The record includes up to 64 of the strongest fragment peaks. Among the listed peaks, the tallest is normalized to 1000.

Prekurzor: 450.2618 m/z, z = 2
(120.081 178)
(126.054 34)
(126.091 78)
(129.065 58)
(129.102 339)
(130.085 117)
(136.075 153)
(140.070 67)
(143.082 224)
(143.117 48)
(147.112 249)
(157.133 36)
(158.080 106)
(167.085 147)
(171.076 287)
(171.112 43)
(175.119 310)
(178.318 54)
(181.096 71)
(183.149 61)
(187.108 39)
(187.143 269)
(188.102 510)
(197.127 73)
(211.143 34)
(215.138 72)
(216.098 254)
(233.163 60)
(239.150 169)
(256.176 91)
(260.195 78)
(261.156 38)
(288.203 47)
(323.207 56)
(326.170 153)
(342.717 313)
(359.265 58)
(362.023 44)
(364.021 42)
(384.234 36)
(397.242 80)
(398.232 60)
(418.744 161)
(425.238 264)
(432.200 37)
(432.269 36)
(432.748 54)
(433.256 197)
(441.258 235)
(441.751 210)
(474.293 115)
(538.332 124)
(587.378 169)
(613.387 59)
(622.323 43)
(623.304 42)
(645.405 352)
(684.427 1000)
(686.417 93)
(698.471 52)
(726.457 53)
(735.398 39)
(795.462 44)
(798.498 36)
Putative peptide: NTPLDVIK 99%
Molecular formula: C40H70N10O13
Precursor mass error: -3.7 ppm
Precursor neutral mass: 898.509 Da
Termini: one end was not made by the enzyme
Order taken from the database: N1-T2
Interpreted peaks: y1 147.112; y2 260.195; y3 359.265; y4 474.293; y5 587.378; y6 684.427; y6²⁺ 342.717; b2 216.098; y1-H2O 129.102; y1-NH3 130.085; y7-H2O²⁺ 384.234; b6-H2O 622.323; b6-NH3 623.304; b7-H2O 735.398; a2 188.102; parent-H2O²⁺ 441.258; parent-NH3²⁺ 441.751; internal-PL-CO 183.149; internal-PL 211.143; internal-PLD 326.170; internal-PLDV 425.238

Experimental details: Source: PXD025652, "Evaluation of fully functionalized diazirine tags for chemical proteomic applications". Source organism: Homo sapiens. The proteins were cleaved with trypsin. Acquired on Orbitrap Fusion Lumos with HCD.